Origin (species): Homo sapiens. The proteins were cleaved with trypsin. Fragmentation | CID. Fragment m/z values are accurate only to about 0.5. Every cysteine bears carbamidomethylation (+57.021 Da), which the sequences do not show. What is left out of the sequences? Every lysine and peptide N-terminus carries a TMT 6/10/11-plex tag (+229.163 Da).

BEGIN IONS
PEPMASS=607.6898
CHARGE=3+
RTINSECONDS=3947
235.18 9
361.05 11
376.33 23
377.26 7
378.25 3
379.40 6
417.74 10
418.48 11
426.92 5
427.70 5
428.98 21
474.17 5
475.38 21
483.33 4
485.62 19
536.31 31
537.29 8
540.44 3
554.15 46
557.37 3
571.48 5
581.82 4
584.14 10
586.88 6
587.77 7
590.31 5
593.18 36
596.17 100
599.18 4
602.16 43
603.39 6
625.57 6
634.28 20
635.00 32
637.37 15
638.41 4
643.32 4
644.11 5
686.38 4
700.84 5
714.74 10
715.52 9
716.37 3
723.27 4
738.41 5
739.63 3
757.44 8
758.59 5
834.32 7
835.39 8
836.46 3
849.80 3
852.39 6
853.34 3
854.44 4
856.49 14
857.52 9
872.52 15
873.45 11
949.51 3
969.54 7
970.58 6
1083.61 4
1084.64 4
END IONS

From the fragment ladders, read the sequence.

Precursor: m/z 607.6898; charge: 3+; neutral mass: 1820.048 Da.

The y-ion series, read from the C-terminus, with a start of 19.018 (water plus a proton):
y1 376.33: +357.31 = K(+229.16)
y2 536.31: +159.98 = C(+57.02)
y3 637.37: +101.06 = T
y4 738.41: +101.04 = T
y5 852.39: +113.98 = N
End of the y ladder to MH+: 968.66 = residues left unassigned

Stepping through the b ions from the N-terminus, beginning from a proton (1.007):
b 557.37: +556.36 = residues left unassigned
b 686.38: +129.01 = E
b 757.44: +71.06 = A
b 856.49: +99.05 = V
b 969.54: +113.05 = L/I
b 1083.61: +114.07 = N

The steps fix [556.36 Da]EAVLNTTCK, where a mass stands for residues that they leave open. L = Leu or Ile.

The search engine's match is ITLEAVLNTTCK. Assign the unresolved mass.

(+229.16)-ITL weighs 556.379, for the gap of 556.36.
The whole peptide comes to 1820.048 Da, against 1820.048 measured.

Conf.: 0.99
Peaks accounted for: 376.33 (y1); 536.31 (y2); 637.37 (y3); 738.41 (y4); 852.39 (y5); 483.33 (y6++); 557.37 (b3); 686.38 (b4); 757.44 (b5); 856.49 (b6); 428.98 (b6++); 969.54 (b7); 485.62 (b7++); 1083.61 (b8); 593.18 (b9++); 835.39 (y5-NH3); 584.14 (b9-H2O++); 634.28 (b10-H2O++); 377.26 (y1 isotope); 537.29 (y2 isotope); 638.41 (y3 isotope); 758.59 (b5 isotope); 836.46 (y5-NH3 isotope); 853.34 (y5 isotope); 857.52 (b6 isotope)